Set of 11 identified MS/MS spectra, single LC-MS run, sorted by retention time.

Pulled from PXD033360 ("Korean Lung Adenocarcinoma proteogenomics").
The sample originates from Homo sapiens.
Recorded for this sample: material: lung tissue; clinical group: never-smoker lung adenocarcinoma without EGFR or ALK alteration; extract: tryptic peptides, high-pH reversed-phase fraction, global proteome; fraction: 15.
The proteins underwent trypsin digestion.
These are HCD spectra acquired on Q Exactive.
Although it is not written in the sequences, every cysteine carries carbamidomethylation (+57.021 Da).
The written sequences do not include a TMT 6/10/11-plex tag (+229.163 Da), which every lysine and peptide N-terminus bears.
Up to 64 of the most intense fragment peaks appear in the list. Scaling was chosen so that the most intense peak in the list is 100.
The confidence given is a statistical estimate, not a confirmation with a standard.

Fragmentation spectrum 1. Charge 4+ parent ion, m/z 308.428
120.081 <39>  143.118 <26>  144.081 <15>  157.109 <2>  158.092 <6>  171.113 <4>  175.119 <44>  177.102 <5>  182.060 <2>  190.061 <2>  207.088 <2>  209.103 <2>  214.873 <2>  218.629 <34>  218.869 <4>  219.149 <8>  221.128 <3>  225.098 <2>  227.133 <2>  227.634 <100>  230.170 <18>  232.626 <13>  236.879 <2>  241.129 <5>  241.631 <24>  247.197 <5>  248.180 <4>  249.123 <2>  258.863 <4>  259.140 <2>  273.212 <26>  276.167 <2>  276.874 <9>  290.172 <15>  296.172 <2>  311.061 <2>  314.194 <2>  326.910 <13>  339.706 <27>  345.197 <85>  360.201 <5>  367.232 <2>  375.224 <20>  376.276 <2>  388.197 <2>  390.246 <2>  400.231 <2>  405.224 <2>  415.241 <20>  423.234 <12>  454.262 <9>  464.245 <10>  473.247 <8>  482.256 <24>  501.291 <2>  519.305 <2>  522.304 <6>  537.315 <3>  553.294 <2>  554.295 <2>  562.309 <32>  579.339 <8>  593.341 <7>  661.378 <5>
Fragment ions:
m/z 120.08: F immonium
m/z 143.12: int(AV-CO)
m/z 157.11: y1-H2O+
m/z 158.09: y1-NH3+
m/z 171.11: int(AV)
m/z 175.12: y1+
m/z 209.10: int(HA)
m/z 221.13: int(FT-CO)
m/z 230.17: cleaved tag
m/z 232.63: b2-H2O++
m/z 241.63: b2++
m/z 249.12: int(FT)
m/z 290.17: y4++
m/z 296.17: y7+++
m/z 314.19: y2-NH3+
m/z 339.71: y5++
m/z 345.20: b1+
m/z 375.22: y6++
m/z 405.22: int(FTR)
m/z 415.24: y3-NH3+
m/z 454.26: a2+
m/z 464.25: b2-H2O+
m/z 482.26: b2+
m/z 553.29: b3+
m/z 562.31: y4-NH3+
m/z 579.34: y4+
m/z 661.38: y5-NH3+
Suggested sequence: DHAVFTRR
Assignment confidence: 0.99
Modifications: only the fixed ones; Calculated mass: 1229.6832 Da; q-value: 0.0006; Order not shown by the fragments: F5-R7

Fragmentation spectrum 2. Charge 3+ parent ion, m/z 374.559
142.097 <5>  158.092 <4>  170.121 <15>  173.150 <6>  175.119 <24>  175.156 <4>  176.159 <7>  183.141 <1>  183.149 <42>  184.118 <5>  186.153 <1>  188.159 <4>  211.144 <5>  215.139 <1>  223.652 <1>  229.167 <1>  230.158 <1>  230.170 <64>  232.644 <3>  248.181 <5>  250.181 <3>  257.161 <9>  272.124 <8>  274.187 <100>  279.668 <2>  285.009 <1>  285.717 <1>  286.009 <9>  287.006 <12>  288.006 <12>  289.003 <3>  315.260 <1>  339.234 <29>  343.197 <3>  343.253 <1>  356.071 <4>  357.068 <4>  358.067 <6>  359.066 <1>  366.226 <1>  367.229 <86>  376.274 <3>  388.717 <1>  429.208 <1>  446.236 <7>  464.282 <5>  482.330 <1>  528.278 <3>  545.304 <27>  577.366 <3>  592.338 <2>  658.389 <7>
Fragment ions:
m/z 158.09: y1-NH3+
m/z 175.12: y1+
m/z 183.15: int(PI-CO)
m/z 184.12: b1++
m/z 211.14: int(PI)
m/z 230.17: cleaved tag
m/z 232.64: b2++
m/z 257.16: y2-NH3+
m/z 272.12: int(VGD)
m/z 274.19: y2+
m/z 339.23: a1+
m/z 367.23: b1+
m/z 429.21: y4-NH3+
m/z 446.24: y4+
m/z 464.28: b2+
m/z 528.28: y5-NH3+
m/z 545.30: y5+
m/z 577.37: b3+
m/z 658.39: y6+
Suggested sequence: HPIVGDVR
Assignment confidence: 0.99
Modifications: only the fixed ones; Calculated mass: 1120.6556 Da; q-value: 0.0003; Order not shown by the fragments: G5-D6

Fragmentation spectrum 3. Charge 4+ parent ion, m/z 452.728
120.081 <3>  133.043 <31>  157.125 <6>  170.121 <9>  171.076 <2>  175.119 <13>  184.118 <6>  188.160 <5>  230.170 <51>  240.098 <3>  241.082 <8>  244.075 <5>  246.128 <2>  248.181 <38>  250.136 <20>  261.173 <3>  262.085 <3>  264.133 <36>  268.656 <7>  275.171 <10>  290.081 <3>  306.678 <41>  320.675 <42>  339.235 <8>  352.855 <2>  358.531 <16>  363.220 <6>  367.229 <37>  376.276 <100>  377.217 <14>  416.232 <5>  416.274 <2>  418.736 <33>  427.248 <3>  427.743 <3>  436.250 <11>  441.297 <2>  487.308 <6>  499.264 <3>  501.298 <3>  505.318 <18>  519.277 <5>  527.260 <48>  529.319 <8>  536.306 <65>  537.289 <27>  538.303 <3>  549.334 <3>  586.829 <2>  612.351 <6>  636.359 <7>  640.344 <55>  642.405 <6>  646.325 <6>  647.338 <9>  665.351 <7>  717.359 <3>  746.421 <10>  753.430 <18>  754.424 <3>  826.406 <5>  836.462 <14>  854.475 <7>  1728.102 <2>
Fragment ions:
m/z 133.04: C(cam) immonium
m/z 184.12: b1++
m/z 230.17: cleaved tag
m/z 244.08: int(TC-H2O)
m/z 262.09: int(TC)
m/z 264.13: b2++
m/z 268.66: y2++
m/z 290.08: int(CE)
m/z 320.68: b3++
m/z 339.24: a1+
m/z 367.23: b1+
m/z 376.28: y1+
m/z 377.22: b4++
m/z 418.74: b5-H2O++
m/z 427.74: b5++
m/z 499.26: a2+
m/z 519.28: y2-NH3+
m/z 527.26: b2+
m/z 536.31: y2+
m/z 612.35: a3+
m/z 640.34: b3+
m/z 647.34: y3-H2O+
m/z 665.35: y3+
m/z 753.43: b4+
m/z 836.46: b5-H2O+
m/z 854.48: b5+
Suggested sequence: HCLLTCEECK
Assignment confidence: 0.99
Modifications: only the fixed ones; Calculated mass: 1806.8832 Da; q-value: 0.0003; Order not shown by the fragments: C6-E7

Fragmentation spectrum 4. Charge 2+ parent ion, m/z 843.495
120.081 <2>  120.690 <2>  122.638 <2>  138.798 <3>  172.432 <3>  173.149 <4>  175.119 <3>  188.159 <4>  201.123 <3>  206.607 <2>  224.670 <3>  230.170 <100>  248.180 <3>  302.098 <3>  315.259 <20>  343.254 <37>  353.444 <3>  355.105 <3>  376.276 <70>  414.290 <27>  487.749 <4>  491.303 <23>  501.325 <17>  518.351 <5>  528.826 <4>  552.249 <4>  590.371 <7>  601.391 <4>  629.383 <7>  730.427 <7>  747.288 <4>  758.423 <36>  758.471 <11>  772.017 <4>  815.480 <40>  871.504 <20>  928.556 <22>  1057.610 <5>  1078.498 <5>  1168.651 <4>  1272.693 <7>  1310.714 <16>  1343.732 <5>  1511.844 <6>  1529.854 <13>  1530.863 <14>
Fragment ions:
m/z 230.17: cleaved tag
m/z 315.26: a1+
m/z 343.25: b1+
m/z 376.28: y1+
m/z 414.29: b2+
m/z 491.30: y2+
m/z 501.33: b3+
m/z 590.37: y3+
m/z 601.39: a4+
m/z 629.38: b4+
m/z 730.43: a5+
m/z 758.42: b5+
m/z 815.48: y6+
m/z 871.50: b6+
m/z 928.56: y7+
m/z 1057.61: y8+
m/z 1168.65: y9-NH3+
m/z 1272.69: y10+
m/z 1310.71: b11+
m/z 1343.73: y11+
Suggested sequence: IASQELGPAVDK
Assignment confidence: 0.99
Modifications: only the fixed ones; Calculated mass: 1684.9765 Da; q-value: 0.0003; Order not shown by the fragments: G7-A9

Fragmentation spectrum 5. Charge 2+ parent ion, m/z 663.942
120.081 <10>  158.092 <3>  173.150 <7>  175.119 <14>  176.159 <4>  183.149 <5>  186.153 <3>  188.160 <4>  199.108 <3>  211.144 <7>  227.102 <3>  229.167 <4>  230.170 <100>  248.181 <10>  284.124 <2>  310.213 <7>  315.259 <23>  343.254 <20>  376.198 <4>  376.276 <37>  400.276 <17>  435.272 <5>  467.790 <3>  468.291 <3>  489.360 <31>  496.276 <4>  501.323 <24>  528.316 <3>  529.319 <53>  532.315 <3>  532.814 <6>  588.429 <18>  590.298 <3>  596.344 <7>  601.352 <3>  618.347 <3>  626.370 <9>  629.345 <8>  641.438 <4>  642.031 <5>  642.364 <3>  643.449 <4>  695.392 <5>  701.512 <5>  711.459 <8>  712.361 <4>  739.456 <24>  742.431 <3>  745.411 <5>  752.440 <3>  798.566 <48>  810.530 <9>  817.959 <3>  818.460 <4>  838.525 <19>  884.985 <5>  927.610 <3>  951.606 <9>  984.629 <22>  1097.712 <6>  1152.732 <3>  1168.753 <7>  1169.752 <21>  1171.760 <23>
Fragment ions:
m/z 183.15: int(PL-CO)
m/z 199.11: int(EP-CO)
m/z 211.14: int(PL)
m/z 227.10: int(EP)
m/z 230.17: cleaved tag
m/z 284.12: int(GEP)
m/z 310.21: int(PLV)
m/z 315.26: a1+
m/z 343.25: b1+
m/z 376.28: y1+
m/z 400.28: b2+
m/z 489.36: y2+
m/z 501.32: a3+
m/z 529.32: b3+
m/z 588.43: y3+
m/z 626.37: b4+
m/z 701.51: y4+
m/z 711.46: a5+
m/z 739.46: b5+
m/z 798.57: y5+
m/z 810.53: a6+
m/z 838.53: b6+
m/z 927.61: y6+
m/z 951.61: b7+
m/z 984.63: y7+
Suggested sequence: IGEPLVLK
Assignment confidence: 0.99
Modifications: only the fixed ones; Calculated mass: 1325.8688 Da; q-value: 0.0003; Order not shown by the fragments: none

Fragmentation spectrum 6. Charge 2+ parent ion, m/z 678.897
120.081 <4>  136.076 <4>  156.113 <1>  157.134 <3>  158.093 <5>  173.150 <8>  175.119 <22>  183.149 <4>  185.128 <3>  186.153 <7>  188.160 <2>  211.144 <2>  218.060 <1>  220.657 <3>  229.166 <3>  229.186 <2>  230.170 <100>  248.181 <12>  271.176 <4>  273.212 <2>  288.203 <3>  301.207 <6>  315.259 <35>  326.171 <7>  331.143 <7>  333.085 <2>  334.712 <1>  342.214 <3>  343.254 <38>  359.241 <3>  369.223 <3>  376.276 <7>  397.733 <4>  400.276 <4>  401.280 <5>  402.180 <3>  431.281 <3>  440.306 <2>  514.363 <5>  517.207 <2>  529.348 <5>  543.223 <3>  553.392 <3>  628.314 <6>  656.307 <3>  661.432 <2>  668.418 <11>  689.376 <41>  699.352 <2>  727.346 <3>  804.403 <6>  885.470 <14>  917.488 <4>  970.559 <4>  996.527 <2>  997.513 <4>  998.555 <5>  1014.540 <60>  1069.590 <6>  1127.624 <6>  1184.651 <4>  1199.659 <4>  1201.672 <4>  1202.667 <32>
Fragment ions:
m/z 157.13: int(LA-CO)
m/z 158.09: y1-NH3+
m/z 175.12: y1+
m/z 183.15: int(PL-CO)
m/z 185.13: int(LA)
m/z 211.14: int(PL)
m/z 218.06: int(CG)
m/z 230.17: cleaved tag
m/z 271.18: y2-NH3+
m/z 288.20: y2+
m/z 315.26: a1+
m/z 326.17: int(PLD)
m/z 331.14: int(CGL)
m/z 333.09: int(DCG)
m/z 342.21: y3-NH3+
m/z 343.25: b1+
m/z 359.24: y3+
m/z 402.18: int(CGLA)
m/z 440.31: b2+
m/z 529.35: y5+
m/z 543.22: int(PLDCG)
m/z 553.39: b3+
m/z 656.31: int(PLDCGL)
m/z 668.42: b4+
m/z 689.38: y6+
m/z 804.40: y7+
m/z 885.47: b6+
m/z 917.49: y8+
m/z 970.56: a7+
m/z 996.53: y9-H2O+
m/z 997.51: y9-NH3+
m/z 998.56: b7+
m/z 1014.54: y9+
m/z 1069.59: b8+
Suggested sequence: LPLDCGLALR
Assignment confidence: 0.99
Modifications: only the fixed ones; Calculated mass: 1355.7798 Da; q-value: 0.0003; Order not shown by the fragments: none

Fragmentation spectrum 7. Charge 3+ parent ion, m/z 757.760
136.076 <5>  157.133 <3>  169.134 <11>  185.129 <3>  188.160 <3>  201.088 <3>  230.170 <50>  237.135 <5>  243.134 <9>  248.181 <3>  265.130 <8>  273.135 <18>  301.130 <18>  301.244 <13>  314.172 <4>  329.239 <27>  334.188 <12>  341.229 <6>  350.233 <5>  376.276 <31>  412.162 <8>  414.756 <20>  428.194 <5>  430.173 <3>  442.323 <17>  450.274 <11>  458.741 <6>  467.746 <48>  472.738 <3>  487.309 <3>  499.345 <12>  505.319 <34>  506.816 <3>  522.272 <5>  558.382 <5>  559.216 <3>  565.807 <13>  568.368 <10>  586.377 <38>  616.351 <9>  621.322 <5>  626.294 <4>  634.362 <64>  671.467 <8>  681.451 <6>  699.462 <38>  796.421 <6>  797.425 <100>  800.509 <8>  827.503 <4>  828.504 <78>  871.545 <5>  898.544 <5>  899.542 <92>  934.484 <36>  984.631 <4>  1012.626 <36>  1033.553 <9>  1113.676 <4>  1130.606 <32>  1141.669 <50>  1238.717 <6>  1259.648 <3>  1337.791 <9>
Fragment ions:
m/z 136.08: Y immonium
m/z 157.13: int(AL-CO)
m/z 185.13: int(AL)
m/z 201.09: int(EA)
m/z 230.17: cleaved tag
m/z 237.14: int(VH)
m/z 243.13: int(LE)
m/z 273.14: int(HY-CO)
m/z 301.13: int(HY)
m/z 301.24: a1+
m/z 314.17: int(LEA)
m/z 329.24: b1+
m/z 334.19: int(PVH)
m/z 376.28: y1+
m/z 412.16: int(HYE-H2O)
m/z 430.17: int(HYE)
m/z 442.32: b2+
m/z 458.74: y5-H2O++
m/z 467.75: y5++
m/z 487.31: y2-H2O+
m/z 499.35: b3+
m/z 505.32: y2+
m/z 558.38: a4+
m/z 559.22: int(HYEE)
m/z 565.81: y7++
m/z 568.37: b4-H2O+
m/z 586.38: b4+
m/z 616.35: y3-H2O+
m/z 621.32: y8-H2O++
m/z 626.29: int(PVHYE)
m/z 634.36: y3+
m/z 671.47: a5+
m/z 681.45: b5-H2O+
m/z 699.46: b5+
m/z 797.43: y4+
m/z 800.51: a6+
m/z 828.50: b6+
m/z 871.55: a7+
m/z 899.54: b7+
m/z 934.48: y5+
m/z 984.63: a8+
m/z 1012.63: b8+
m/z 1033.55: y6+
m/z 1113.68: a9+
m/z 1130.61: y7+
m/z 1141.67: b9+
m/z 1238.72: b10+
m/z 1259.65: y8+
m/z 1337.79: b11+
Suggested sequence: VLGSLEALEPVHYEEK
Assignment confidence: 0.99
Modifications: only the fixed ones; Calculated mass: 2270.2564 Da; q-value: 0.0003; Order not shown by the fragments: none

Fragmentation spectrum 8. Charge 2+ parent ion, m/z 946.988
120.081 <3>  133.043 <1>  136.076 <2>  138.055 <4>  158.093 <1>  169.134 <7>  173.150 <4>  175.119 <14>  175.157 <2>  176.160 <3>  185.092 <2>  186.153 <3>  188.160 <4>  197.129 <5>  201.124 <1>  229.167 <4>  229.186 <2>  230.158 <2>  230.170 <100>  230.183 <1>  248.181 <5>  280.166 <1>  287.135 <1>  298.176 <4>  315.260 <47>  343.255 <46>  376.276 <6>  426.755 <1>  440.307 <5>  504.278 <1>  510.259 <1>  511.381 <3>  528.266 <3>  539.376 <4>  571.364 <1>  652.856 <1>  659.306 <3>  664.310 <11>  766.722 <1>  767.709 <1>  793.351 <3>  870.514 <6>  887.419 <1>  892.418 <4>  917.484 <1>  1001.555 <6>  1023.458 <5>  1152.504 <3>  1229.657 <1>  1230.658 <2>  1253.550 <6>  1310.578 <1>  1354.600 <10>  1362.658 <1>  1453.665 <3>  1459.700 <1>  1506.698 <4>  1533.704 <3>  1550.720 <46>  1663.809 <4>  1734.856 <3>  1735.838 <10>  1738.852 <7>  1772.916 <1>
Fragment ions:
m/z 133.04: C(cam) immonium
m/z 158.09: y1-NH3+
m/z 169.13: int(PV-CO)
m/z 175.12: y1+
m/z 197.13: int(PV)
m/z 201.12: int(VT)
m/z 230.17: cleaved tag
m/z 280.17: int(PVT-H2O)
m/z 287.14: y2-NH3+
m/z 298.18: int(PVT)
m/z 315.26: a1+
m/z 343.26: b1+
m/z 440.31: b2+
m/z 504.28: y4+
m/z 511.38: a3+
m/z 528.27: int(PVTTE)
m/z 539.38: b3+
m/z 659.31: int(PVTTEM)
m/z 664.31: y5+
m/z 793.35: y6+
m/z 870.51: b6+
m/z 892.42: y7+
m/z 1001.56: b7+
m/z 1023.46: y8+
m/z 1152.50: y9+
m/z 1229.66: b9+
m/z 1253.55: y10+
m/z 1354.60: y11+
m/z 1453.67: y12+
m/z 1533.70: y13-NH3+
m/z 1550.72: y13+
Suggested sequence: LPVTTEMVECSLER
Assignment confidence: 0.99
Modifications: only the fixed ones; Calculated mass: 1891.9586 Da; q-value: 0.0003; Order not shown by the fragments: S11-E13

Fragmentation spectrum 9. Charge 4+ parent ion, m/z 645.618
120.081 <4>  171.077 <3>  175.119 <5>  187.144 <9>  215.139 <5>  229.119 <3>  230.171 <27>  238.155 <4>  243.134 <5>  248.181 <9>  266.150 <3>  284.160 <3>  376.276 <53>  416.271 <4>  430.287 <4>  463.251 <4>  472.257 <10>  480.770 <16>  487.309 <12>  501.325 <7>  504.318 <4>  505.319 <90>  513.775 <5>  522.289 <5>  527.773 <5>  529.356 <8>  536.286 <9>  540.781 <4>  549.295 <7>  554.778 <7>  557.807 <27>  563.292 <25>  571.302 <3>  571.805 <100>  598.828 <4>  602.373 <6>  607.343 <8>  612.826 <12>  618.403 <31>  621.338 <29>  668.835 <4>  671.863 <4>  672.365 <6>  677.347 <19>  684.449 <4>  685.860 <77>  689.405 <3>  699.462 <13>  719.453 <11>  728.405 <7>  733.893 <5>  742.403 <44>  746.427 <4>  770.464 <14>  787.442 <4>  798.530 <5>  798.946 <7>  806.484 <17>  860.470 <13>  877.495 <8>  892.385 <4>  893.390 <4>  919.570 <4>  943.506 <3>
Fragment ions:
m/z 230.17: cleaved tag
m/z 376.28: y1+
m/z 430.29: b2+
m/z 487.31: y2-H2O+
m/z 501.33: b3+
m/z 505.32: y2+
m/z 602.37: b4+
m/z 618.40: y3+
m/z 689.41: b5+
m/z 719.45: y4+
m/z 746.43: b6+
m/z 806.48: y5+
m/z 860.47: b7+
m/z 919.57: y6+
m/z 943.51: b8-CH4SO+
Suggested sequence: TVATSGNM[Oxidation]QAVELLLSTLEK
Assignment confidence: 0.90
Modifications: oxidation on M8; Calculated mass: 2578.4293 Da; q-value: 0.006; Order not shown by the fragments: T1-V2, M8-L14

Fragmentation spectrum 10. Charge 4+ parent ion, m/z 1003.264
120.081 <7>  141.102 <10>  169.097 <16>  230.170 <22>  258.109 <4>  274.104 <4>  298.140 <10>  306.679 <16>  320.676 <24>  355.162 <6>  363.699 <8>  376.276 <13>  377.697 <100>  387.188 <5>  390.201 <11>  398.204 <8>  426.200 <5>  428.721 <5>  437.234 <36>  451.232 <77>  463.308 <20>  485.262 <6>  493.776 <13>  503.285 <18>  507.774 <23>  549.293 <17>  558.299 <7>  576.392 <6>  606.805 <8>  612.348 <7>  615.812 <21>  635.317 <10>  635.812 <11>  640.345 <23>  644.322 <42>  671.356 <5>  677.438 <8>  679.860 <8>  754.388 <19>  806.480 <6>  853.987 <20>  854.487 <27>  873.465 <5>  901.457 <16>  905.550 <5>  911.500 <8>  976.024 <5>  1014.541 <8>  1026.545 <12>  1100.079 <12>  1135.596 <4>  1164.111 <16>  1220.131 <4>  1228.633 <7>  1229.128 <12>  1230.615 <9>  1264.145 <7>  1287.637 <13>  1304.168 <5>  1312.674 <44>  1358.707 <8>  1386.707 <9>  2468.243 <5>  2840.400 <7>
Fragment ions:
m/z 120.08: F immonium
m/z 141.10: int(PA-CO)
m/z 169.10: int(PA)
m/z 230.17: cleaved tag
m/z 258.11: int(AEG)
m/z 274.10: int(TDG)
m/z 298.14: int(PAE)
m/z 320.68: b3++
m/z 355.16: int(PAEG)
m/z 376.28: y1+
m/z 377.70: b4++
m/z 387.19: int(LTDG)
m/z 390.20: b1+
m/z 426.20: int(PAEGA)
m/z 451.23: b5++
m/z 463.31: y2+
m/z 503.29: b2+
m/z 507.77: b6++
m/z 549.29: b7-H2O++
m/z 558.30: b7++
m/z 576.39: y3+
m/z 606.81: b8-H2O++
m/z 612.35: a3+
m/z 615.81: b8++
m/z 635.32: b9-H2O++
m/z 635.81: b9-NH3++
m/z 640.35: b3+
m/z 644.32: b9++
m/z 677.44: y4+
m/z 754.39: b4+
m/z 806.48: y5+
m/z 853.99: y13++
m/z 854.49: y13++ 13C
m/z 873.47: a5+
m/z 901.46: b5+
m/z 905.55: y6+
m/z 911.50: y14++
m/z 976.02: y15++
m/z 1014.54: b6+
m/z 1026.55: y16++
m/z 1100.08: y17++
m/z 1135.60: y18++
m/z 1164.11: y19++
m/z 1228.63: y20++
m/z 1229.13: y20++ 13C
m/z 1230.62: b8+
m/z 1264.15: y21++
m/z 1287.64: b9+
m/z 1304.17: y22-NH3++
m/z 1312.67: y22++
m/z 1358.71: a10+
m/z 1386.71: b10+
Suggested sequence: CLHNFLTDGVPAEGAFTEDFQGLRAEVETISK
Assignment confidence: 0.99
Modifications: only the fixed ones; Calculated mass: 4009.0297 Da; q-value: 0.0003; Order not shown by the fragments: F20-E26

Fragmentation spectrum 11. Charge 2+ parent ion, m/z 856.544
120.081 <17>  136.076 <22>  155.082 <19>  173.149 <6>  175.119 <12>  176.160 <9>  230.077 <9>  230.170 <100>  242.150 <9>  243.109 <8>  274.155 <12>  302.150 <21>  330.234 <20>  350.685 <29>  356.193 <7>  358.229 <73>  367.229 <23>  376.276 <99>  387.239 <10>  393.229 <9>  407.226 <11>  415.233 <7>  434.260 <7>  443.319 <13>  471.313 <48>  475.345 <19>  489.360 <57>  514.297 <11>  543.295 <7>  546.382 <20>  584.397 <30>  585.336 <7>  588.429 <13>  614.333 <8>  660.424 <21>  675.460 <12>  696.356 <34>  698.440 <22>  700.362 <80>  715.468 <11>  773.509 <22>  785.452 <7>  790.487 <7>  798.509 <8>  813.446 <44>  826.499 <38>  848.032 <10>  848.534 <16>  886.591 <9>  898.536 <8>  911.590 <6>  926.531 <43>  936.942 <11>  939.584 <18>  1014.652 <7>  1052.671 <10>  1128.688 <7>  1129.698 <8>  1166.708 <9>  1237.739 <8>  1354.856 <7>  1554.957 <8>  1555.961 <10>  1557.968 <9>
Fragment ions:
m/z 230.17: cleaved tag
m/z 330.23: a1+
m/z 356.19: int(LNQ)
m/z 358.23: b1+
m/z 376.28: y1+
m/z 443.32: a2+
m/z 471.31: b2+
m/z 475.35: y2+
m/z 546.38: y3+
m/z 584.40: b3+
m/z 660.42: y4+
m/z 698.44: b4+
m/z 773.51: y5+
m/z 798.51: a5+
m/z 826.50: b5+
m/z 848.03: precursor-NH3++
m/z 848.53: precursor-NH3++ 13C
m/z 886.59: y6+
m/z 911.59: a6+
m/z 939.58: b6+
m/z 1014.65: y7+
m/z 1052.67: b7+
m/z 1128.69: y8+
m/z 1129.70: y8+ 13C
m/z 1166.71: b8+
m/z 1237.74: b9+
m/z 1354.86: y10+
Suggested sequence: QLLNQILNAVK
Assignment confidence: 0.99
Modifications: only the fixed ones; Calculated mass: 1711.0762 Da; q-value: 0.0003; Order not shown by the fragments: none